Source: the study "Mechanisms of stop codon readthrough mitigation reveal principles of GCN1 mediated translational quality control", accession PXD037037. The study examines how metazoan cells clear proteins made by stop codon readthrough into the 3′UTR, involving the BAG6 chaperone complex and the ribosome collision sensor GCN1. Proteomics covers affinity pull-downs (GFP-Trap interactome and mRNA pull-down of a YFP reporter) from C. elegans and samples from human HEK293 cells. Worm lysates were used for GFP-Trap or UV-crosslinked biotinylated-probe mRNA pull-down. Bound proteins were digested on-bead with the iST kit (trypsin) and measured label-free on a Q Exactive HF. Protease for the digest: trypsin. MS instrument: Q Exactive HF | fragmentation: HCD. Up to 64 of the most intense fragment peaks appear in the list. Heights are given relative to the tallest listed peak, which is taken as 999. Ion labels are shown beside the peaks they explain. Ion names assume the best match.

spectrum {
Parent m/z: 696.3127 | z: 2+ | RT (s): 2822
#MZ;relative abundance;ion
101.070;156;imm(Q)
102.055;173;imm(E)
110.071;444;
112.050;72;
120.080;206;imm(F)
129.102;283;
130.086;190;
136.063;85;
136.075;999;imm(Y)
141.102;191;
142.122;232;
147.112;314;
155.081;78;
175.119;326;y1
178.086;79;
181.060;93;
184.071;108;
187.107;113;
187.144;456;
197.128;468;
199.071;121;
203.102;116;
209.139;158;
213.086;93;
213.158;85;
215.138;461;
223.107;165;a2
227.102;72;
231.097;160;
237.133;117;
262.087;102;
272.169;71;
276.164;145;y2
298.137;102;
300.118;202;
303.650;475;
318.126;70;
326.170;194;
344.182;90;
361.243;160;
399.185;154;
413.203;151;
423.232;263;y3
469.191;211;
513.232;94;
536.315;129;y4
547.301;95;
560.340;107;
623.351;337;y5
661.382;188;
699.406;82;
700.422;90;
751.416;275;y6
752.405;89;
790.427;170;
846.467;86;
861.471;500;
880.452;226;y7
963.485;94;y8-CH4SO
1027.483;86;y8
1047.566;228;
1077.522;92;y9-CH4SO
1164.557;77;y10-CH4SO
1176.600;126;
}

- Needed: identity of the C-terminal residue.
  Arginine (R).

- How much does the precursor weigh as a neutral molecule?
  The expression (m/z − 1.00728) × 2 evaluates to 1390.611 Da.

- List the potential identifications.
  YSNM(ox)EQSLFTR [99%]

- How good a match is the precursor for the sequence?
  -5.6 ppm, based on a calculated m/z of 696.3166.

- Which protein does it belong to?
  RNA helicase aquarius (AQR, O60306, Homo sapiens), residues 1112 to 1122.

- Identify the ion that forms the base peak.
  Ion imm(Y) is the peak at m/z 136.075: the immonium ion of tyrosine.